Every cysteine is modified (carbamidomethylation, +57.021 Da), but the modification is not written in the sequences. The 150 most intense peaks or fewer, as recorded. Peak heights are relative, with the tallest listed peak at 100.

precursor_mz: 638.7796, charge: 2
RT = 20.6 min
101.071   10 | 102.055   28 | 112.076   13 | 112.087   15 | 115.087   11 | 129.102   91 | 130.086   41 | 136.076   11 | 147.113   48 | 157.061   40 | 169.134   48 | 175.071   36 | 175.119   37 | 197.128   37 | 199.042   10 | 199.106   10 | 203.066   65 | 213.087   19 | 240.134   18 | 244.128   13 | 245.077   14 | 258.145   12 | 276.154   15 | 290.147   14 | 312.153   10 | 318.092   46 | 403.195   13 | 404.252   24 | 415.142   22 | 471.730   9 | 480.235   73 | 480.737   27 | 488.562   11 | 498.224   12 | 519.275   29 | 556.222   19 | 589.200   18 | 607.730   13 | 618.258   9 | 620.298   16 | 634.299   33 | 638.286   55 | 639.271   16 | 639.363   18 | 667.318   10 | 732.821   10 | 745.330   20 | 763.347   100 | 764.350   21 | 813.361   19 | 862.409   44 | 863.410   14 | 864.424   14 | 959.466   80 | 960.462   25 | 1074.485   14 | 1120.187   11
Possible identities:
  SDDPVEDDKEK, probability 99%
PTMs: none | Formula: C51H81N13O25 | Theoretical neutral mass: 1275.5467 Da | Backbone bonds with an ion: 9 of 10 | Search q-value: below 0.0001 | Source protein: RNA-binding region-containing protein 3 (RNPC3, Q96LT9) | Position in protein: 121-131 | Observed mass: 1275.545 Da
What each peak is:
- 763.347: y6
- 129.102: y1-H2O
- 959.466: y8
- 480.235: y8²⁺
- 203.066: b2
- 147.113: y1
- 169.134: internal-PV-CO
- 318.092: b3
- 862.409: y7
- 130.086: y1-NH3
- 197.128: internal-PV
- 175.071: a2
- 634.299: y5
- 519.275: y4
- 102.055: Imm-E
- 480.737: y8²⁺ iso1
- 960.462: y8 iso1
- 404.252: y3
- 415.142: b4
- 764.350: y6 iso1
- 745.330: y6-H2O
- 556.222: internal-PVEDD
- 213.087: internal-DP
- 276.154: y2
- 1074.485: y9
- 863.410: y7 iso1
- 245.077: internal-ED
- 244.128: internal-DK
- 258.145: y2-H2O
- 312.153: internal-DPV
- 471.730: y8-NH3²⁺

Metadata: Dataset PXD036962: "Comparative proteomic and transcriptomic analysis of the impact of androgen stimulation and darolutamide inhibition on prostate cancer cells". The specimen is from Homo sapiens. Recorded for this sample: strain: VCaP; material: prostate cancer cell line. The peptides result from digestion with trypsin. Fragmentation by HCD; spectra measured on Q Exactive Plus.